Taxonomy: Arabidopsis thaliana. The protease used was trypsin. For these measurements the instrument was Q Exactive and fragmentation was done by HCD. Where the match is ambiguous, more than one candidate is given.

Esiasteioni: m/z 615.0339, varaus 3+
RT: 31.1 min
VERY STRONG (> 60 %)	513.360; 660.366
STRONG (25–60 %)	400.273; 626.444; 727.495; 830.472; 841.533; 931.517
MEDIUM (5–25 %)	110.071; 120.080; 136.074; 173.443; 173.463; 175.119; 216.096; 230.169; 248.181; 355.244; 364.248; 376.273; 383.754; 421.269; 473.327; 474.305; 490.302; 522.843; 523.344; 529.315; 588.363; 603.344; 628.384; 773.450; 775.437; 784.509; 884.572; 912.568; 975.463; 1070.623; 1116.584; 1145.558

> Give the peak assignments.
175.119 y1+ +R
474.305 y4+ +SIV
603.344 y5+ +E
660.366 y6+ +G
773.450 y7+ +I
830.472 y8+ +G
931.517 y9+ +T
1116.584 y12+ +GGA
400.273 b2+ +(+229.16)-VA
513.360 b3+ +L
626.444 b4+ +I
727.495 b5+ +T
784.509 b6+ +G
841.533 b7+ +G
912.568 b8+ +A
1070.623 b10+ +TG
884.572 a8+
216.096 int(TGG)
230.169 cleaved tag

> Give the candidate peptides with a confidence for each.
(+229.16)-VALITGGATGIGESIVR - 0.99

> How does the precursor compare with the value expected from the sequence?
The m/z calculates to 615.0332, so the error is +1.1 ppm.